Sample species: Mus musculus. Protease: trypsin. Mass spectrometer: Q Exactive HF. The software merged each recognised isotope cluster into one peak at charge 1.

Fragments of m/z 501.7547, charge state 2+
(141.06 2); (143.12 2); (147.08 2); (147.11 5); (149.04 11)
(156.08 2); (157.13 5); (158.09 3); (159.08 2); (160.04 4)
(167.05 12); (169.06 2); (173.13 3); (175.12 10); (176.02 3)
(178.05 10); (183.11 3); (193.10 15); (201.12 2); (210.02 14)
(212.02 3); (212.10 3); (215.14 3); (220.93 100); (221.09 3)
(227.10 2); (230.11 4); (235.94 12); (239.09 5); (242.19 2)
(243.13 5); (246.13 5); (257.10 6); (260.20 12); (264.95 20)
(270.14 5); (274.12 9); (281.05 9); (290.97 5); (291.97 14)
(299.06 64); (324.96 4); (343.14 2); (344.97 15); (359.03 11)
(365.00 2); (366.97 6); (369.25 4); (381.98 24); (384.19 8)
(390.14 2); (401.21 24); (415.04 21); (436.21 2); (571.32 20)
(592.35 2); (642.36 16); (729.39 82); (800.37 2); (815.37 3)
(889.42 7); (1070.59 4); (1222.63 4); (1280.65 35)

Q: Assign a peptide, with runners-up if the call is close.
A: LC(+57.02)SAAVPER [99%]

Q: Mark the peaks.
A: y1-NH3 158.09; y1 175.12; internal-SAA-H2O 212.10; internal-SAA 230.11; a2 246.13; b2 274.12; b3-H2O 343.14; y3-NH3 384.19; internal-C(+57.02)SAA 390.14; y3 401.21; y5 571.32; y6 642.36; y7 729.39; y8 889.42

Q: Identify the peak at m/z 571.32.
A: The ion observed at m/z 571.32 is y5. It represents the last 5 residues (AVPER), charge 1+.

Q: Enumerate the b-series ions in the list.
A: b2.